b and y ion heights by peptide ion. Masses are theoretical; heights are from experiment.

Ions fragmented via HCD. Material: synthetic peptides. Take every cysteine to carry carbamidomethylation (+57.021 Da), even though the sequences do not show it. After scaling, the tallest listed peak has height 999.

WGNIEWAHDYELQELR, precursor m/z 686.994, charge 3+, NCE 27
175.119 94 y1
244.108 210 b2
273.156 15 y4²⁺
288.203 100 y2
329.698 40 y5²⁺
358.151 199 b3
417.246 150 y3
471.235 36 b4
545.304 278 y4
555.244 72 b9²⁺
600.278 46 b5
601.794 293 y9²⁺
636.775 13 b10²⁺
637.312 304 y10²⁺
658.388 253 y5
701.297 36 b11²⁺
730.352 448 y11²⁺
786.357 179 b6
787.431 151 y6
794.873 527 y12²⁺
821.868 12 b13²⁺
851.415 335 y13²⁺
857.394 33 b7
908.437 507 y14²⁺
936.947 999 y15²⁺
942.931 71 b15²⁺
950.494 182 y7
1065.521 265 y8
1202.580 153 y9
1273.617 105 y10
1459.696 34 y11
1588.739 20 y12

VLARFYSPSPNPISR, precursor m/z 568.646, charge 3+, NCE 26
175.119 25 y1
213.160 92 b2
236.648 90 y4²⁺
262.151 33 y2
293.669 6 y5²⁺
342.195 999 y6²⁺
375.235 27 y3
375.719 20 b6²⁺
385.711 10 y7²⁺
419.235 70 b7²⁺
434.238 267 y8²⁺
440.298 18 b4
467.761 88 b8²⁺
472.288 737 y4
477.754 40 y9²⁺
511.277 115 b9²⁺
559.803 14 b10²⁺
586.331 162 y5
616.825 20 b11²⁺
665.351 6 b12²⁺
683.383 891 y6
710.870 7 y12²⁺
746.389 345 y13²⁺
750.430 155 b6
770.416 130 y7
802.931 95 y14²⁺
837.462 576 b7
867.468 202 y8
934.515 7 b8
954.500 22 y9
1021.547 617 b9
1232.642 36 b11

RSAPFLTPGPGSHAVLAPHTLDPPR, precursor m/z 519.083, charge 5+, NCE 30
158.092 4 b3²⁺
175.119 81 y1
206.619 21 b4²⁺
244.140 5 b2
272.172 11 y2
280.153 12 b5²⁺
315.178 138 b3
336.695 38 b6²⁺
369.224 999 y3
387.219 131 b7²⁺
412.230 28 b4
418.225 23 y7²⁺
466.751 91 y8²⁺
475.265 7 y13³⁺
484.251 96 y4
502.270 20 y9²⁺
504.276 6 y14³⁺
523.283 20 y15³⁺
541.293 17 b11²⁺
555.634 132 y16³⁺
558.812 22 y10²⁺
559.299 642 b5
574.641 147 y17³⁺
597.336 50 y5
606.992 400 y18³⁺
608.346 30 y11²⁺
640.674 41 y19³⁺
643.864 25 y12²⁺
672.383 435 b6
678.369 31 y20³⁺
698.383 97 y6
712.394 12 y13²⁺
727.392 14 y21³⁺
773.430 90 b7
832.947 12 y16²⁺
835.442 22 y7
861.458 14 y17²⁺
932.495 41 y8
1003.532 10 y9

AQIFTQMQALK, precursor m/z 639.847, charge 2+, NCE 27
147.113 351 y1
200.103 999 b2
260.197 46 y2
313.187 269 b3
331.234 77 y3
460.255 60 b4
540.299 72 y9²⁺
561.303 30 b5
590.333 94 y5
718.392 113 y6
819.439 371 y7
966.508 847 y8
1079.592 645 y9

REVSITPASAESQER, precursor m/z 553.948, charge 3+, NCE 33
175.119 429 y1
286.151 43 b2
343.695 167 b6²⁺
392.222 40 b7²⁺
432.220 84 y3
472.251 300 b4
487.731 558 y9²⁺
519.252 457 y4
538.254 90 y10²⁺
585.336 654 b5
638.312 80 y12²⁺
648.295 451 y5
686.383 999 b6
719.332 347 y6
806.364 720 y7
854.473 125 b8
877.401 352 y8
974.454 458 y9

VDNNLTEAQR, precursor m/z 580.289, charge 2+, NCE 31
175.119 178 y1
215.103 131 b2
303.178 73 y2
329.146 65 b3
374.215 188 y3
443.188 90 b4
503.257 253 y4
556.273 43 b5
604.305 999 y5
717.389 300 y6
831.432 234 y7
945.475 177 y8
1060.502 214 y9

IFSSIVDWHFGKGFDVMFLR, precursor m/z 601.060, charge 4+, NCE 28
175.119 91 y1
261.160 508 b2
348.192 70 b3
435.271 90 y3
485.252 20 y12³⁺
547.278 169 y13³⁺
566.312 157 y4
585.310 111 y10²⁺
585.621 28 y14³⁺
618.643 297 y15³⁺
656.322 270 b17³⁺
656.338 270 y16³⁺
658.845 258 y11²⁺
665.380 195 y5
685.349 328 y17³⁺
714.359 999 y18³⁺
727.374 242 y12²⁺
763.382 312 y19³⁺
780.407 148 y6
820.414 379 y13²⁺
868.925 23 b15²⁺
877.927 710 y14²⁺
927.461 907 y15²⁺
927.476 907 y7
984.003 263 y16²⁺
984.497 475 y8
1027.520 211 y17²⁺
1071.036 80 y18²⁺
1169.614 75 y10
1316.682 72 y11

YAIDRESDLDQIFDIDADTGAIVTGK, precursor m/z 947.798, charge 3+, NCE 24
147.113 186 y1
204.134 216 y2
235.108 125 b2
305.182 531 y3
404.250 287 y4
517.334 140 y5
589.770 106 b10²⁺
645.393 264 y7
653.799 807 b11²⁺
710.341 397 b12²⁺
711.859 125 y14²⁺
746.441 241 y8
835.394 114 b7
841.389 456 b14²⁺
861.468 431 y9
932.505 494 y10
950.421 184 b8
955.444 146 b16²⁺
1047.516 999 y20²⁺
1047.532 999 y11
1063.505 233 b9
1160.616 194 y12
1178.532 199 b10
1275.643 357 y13
1306.591 305 b11
1419.675 364 b12
1422.711 402 y14
1566.743 64 b13

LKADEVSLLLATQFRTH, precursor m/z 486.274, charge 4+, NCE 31
129.066 11 y2²⁺
156.077 349 y1
242.186 53 b2
257.124 70 y2
279.150 29 b5²⁺
313.223 17 b3
325.179 25 y8³⁺
328.684 18 b6²⁺
344.680 104 y5²⁺
362.873 31 y9³⁺
372.200 100 b7²⁺
395.204 526 y6²⁺
413.226 140 y3
428.250 64 b4
428.742 19 b8²⁺
430.722 929 y7²⁺
487.264 999 y8²⁺
543.806 616 y9²⁺
557.293 340 b5
560.294 449 y4
600.348 138 y10²⁺
643.864 143 y11²⁺
656.361 170 b6
688.353 335 y5
743.393 380 b7
789.400 534 y6
856.477 343 b8
860.437 576 y7
969.562 77 b9
973.521 156 y8
1086.605 31 y9

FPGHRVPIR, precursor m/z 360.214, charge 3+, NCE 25
175.119 68 y1
193.132 7 y3²⁺
245.128 18 b2
288.203 9 y2
298.159 5 b5²⁺
320.716 11 y5²⁺
347.693 4 b6²⁺
385.256 29 y3
389.246 57 y6²⁺
417.756 429 y7²⁺
466.283 999 y8²⁺
484.324 18 y4